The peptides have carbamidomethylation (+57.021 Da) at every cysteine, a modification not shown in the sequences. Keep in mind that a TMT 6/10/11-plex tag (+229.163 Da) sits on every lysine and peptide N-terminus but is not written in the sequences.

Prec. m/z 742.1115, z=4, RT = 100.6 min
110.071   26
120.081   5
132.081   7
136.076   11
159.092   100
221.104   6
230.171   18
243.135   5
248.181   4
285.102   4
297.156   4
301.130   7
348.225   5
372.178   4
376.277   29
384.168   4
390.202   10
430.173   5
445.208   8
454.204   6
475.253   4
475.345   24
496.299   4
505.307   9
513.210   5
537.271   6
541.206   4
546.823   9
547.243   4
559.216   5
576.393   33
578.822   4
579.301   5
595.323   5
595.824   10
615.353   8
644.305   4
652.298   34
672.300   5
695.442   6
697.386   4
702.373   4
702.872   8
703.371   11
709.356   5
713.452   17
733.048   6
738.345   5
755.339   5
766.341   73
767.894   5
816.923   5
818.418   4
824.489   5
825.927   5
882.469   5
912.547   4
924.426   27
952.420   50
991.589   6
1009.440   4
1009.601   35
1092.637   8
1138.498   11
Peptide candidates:
1. CFDNWWLEEYHM[+15.9949]PAQHTVK (99%)
Monoisotopic mass: 2964.4093 Da; Mass error: +2.6 ppm; Intensity explained: 79%; Backbone bonds with an ion: 13 of 18; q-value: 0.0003; Protein's organism: Felis catus; Precursor neutral mass: 2964.417 Da; Residues whose order the peaks leave open: L7-H11, A14-Q15
Explained peaks: 110.071 H immonium | 120.081 F immonium | 136.076 Y immonium | 159.092 W immonium | 230.171 whole tag | 243.135 int LE | 285.102 int HM[+15.9949] | 297.156 int PAQ | 301.130 int NW | 348.225 y4-H2O 2+ | 372.178 int LEE | 376.277 y1 | 390.202 b1 | 430.173 int EYH | 475.345 y2 | 496.299 y7-H2O 2+ | 505.307 y7 2+ | 537.271 b2 | 546.823 y8-CH4SO 2+ | 559.216 int EEYH | 576.393 y3 | 578.822 y8 2+ | 652.298 b3 | 695.442 y4-H2O | 713.452 y4 | 738.345 a4 | 766.341 b4 | 824.489 y5-NH3 | 912.547 y6 | 924.426 a5 | 952.420 b5 | 991.589 y7-H2O | 1009.601 y7 | 1092.637 y8-CH4SO | 1138.498 b6

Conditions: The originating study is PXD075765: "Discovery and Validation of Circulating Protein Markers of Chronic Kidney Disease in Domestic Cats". Species: Felis catus. The study sought serum protein biomarkers for early detection of chronic kidney disease in domestic cats. Serum from cats with chronic kidney disease and healthy control cats was profiled by shotgun proteomics in two independent cohorts. Cleaved with trypsin. The mass spectrometer used for acquisition was Orbitrap Fusion Lumos.